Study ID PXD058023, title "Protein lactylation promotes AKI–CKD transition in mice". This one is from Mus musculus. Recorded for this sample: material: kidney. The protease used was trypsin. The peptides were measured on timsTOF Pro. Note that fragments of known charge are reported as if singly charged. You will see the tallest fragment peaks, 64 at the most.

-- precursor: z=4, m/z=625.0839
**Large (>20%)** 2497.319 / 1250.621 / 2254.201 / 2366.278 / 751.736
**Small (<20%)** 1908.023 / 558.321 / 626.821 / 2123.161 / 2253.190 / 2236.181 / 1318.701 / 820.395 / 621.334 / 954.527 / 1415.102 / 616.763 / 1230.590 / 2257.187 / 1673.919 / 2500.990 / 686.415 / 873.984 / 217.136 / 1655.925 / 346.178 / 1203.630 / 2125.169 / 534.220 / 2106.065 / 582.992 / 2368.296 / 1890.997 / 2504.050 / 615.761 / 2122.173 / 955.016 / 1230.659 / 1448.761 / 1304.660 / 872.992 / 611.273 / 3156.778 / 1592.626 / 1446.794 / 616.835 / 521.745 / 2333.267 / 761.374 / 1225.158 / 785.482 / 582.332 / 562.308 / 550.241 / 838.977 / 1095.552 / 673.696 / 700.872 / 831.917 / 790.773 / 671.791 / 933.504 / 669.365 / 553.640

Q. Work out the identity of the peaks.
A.
* 2497.319 = precursor
* 2366.278 = y20
* 751.736 = y19+++
* 1908.023 = y17
* 558.321 = y5
* 2253.190 = y19
* 2236.181 = y19-NH3
* 1318.701 = y12
* 954.527 = y17++
* 1673.919 = y15
* 686.415 = y6
* 217.136 = a2
* 1655.925 = y15-H2O
* 1203.630 = y11-H2O
* 534.220 = internal PDGTY
* 1890.997 = y17-NH3
* 2122.173 = y18
* 872.992 = y16++
* 1446.794 = y13
* 785.482 = y7
* 582.332 = y16+++

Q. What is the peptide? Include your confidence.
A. MLMK(+86.04)YAQVKPDGTYVKPLSNK
Match confidence: 0.90

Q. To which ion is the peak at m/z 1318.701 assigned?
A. You are looking at y12 at m/z 1318.701, which corresponds to the last 12 residues (PDGTYVKPLSNK), charge 1+.

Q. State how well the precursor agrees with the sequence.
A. The theoretical value, m/z 625.0853, yields a relative error of -2.2 ppm.

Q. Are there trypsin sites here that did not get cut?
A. Zero.